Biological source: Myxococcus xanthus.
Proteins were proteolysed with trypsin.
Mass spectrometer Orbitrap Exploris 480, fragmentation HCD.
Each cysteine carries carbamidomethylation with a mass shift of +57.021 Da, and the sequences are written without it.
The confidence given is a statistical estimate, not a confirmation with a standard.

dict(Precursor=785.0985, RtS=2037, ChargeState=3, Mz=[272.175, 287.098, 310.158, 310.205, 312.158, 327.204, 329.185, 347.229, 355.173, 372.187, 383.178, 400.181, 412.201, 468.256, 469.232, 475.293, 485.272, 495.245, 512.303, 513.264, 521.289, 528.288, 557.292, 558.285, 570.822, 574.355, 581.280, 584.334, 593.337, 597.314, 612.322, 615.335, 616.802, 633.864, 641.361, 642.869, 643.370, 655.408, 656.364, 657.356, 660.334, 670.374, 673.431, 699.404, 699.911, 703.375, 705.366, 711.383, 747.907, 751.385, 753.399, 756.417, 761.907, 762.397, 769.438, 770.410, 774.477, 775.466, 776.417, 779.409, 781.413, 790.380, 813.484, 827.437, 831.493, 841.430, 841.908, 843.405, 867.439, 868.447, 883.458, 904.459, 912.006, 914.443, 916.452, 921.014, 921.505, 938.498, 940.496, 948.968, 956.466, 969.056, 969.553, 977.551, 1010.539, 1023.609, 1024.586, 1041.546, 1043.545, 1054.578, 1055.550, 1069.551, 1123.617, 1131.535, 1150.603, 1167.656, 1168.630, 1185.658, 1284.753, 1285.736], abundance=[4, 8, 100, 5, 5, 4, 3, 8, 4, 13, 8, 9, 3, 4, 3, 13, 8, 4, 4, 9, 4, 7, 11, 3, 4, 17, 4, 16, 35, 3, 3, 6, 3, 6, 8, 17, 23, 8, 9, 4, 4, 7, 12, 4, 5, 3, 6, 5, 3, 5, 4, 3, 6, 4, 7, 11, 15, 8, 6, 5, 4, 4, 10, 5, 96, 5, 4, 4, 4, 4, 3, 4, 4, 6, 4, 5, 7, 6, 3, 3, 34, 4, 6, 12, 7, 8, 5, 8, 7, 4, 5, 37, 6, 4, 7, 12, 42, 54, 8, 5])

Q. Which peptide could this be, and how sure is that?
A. {"GGDGILKEGEIVK[+226.0776]GTVVQVTK": 0.90}

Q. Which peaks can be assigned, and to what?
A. 347.229 = y(3); 475.293 = y(4); 574.355 = y(5); 673.431 = y(6); 774.477 = y(7); 831.493 = y(8); 1185.658 = y(9); 593.337 = y(9)^2+; 1284.753 = y(10); 642.869 = y(10)^2+; 699.404 = y(11)^2+; 921.014 = y(15)^2+; 977.551 = y(16)^2+; 287.098 = b(4); 400.181 = b(5); 513.264 = b(6); 641.361 = b(7); 770.410 = b(8); 827.437 = b(9); 956.466 = b(10); 1069.551 = b(11); 1168.630 = b(12); 761.907 = b(13)^2+; 655.408 = y(6)-H2O; 813.484 = y(8)-H2O; 1167.656 = y(9)-H2O; 584.334 = y(9)-H2O^2+; 633.864 = y(10)-H2O^2+; 912.006 = y(15)-H2O^2+; 969.056 = y(16)-NH3^2+; 1150.603 = b(12)-H2O; 753.399 = b(13)-NH3^2+; 781.413 = b(14)-H2O^2+; 372.187 = a(5); 485.272 = a(6); 779.409 = prec-NH3^3+; 327.204 = internal VVQ; 412.201 = internal K[+226.0776]G; 643.370 = y(10)^2+ iso1; 699.911 = y(11)^2+ iso1; 969.553 = y(16)-NH3^2+ iso1

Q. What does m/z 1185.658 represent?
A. At m/z 1185.658: y(9), corresponding to the last 9 residues (KGTVVQVTK), charge 1+.

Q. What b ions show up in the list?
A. b4, b5, b6, b7, b8, b9, b10, b11, b12 and b13.

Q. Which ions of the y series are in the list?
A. y3, y4, y5, y6, y7, y8, y9, y10, y11, y15 and y16.

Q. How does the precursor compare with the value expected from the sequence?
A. Using the theoretical m/z of 785.0980, one obtains an error of +0.6 ppm.